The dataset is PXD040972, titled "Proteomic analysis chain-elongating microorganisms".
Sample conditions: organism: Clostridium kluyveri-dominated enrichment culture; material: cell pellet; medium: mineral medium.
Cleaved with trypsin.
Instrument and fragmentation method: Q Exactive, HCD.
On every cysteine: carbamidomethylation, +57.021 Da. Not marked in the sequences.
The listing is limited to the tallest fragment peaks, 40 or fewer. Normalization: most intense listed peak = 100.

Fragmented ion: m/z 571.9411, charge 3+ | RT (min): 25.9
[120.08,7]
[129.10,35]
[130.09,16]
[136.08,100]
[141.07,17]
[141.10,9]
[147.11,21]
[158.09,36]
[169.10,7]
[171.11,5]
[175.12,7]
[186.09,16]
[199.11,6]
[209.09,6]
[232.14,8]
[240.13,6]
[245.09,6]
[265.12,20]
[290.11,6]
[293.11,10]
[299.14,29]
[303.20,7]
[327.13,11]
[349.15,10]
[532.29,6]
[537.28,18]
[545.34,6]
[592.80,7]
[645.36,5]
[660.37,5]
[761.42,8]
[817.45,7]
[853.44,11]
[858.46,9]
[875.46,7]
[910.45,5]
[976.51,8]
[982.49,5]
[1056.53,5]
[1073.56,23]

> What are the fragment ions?
129.10 [y1-H2O] | 130.09 [y1-NH3] | 136.08 [imm. Y] | 147.11 [y1] | 158.09 [a2] | 171.11 [int PT-CO] | 186.09 [b2] | 199.11 [int PT] | 265.12 [int YE-CO] | 293.11 [int YE] | 299.14 [int YY-CO] | 303.20 [y3] | 327.13 [int YY] | 349.15 [b3] | 537.28 [y10^2] | 545.34 [y5] | 592.80 [y11-H2O^2] | 660.37 [y6] | 761.42 [y7] | 875.46 [y8] | 976.51 [y9] | 1056.53 [y10-NH3] | 1073.56 [y10]

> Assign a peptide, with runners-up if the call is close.
NAYYEPTNTDNKGVK
Estimated probability: 0.99

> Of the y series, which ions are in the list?
y1, y3, y5, y6, y7, y8, y9 and y10.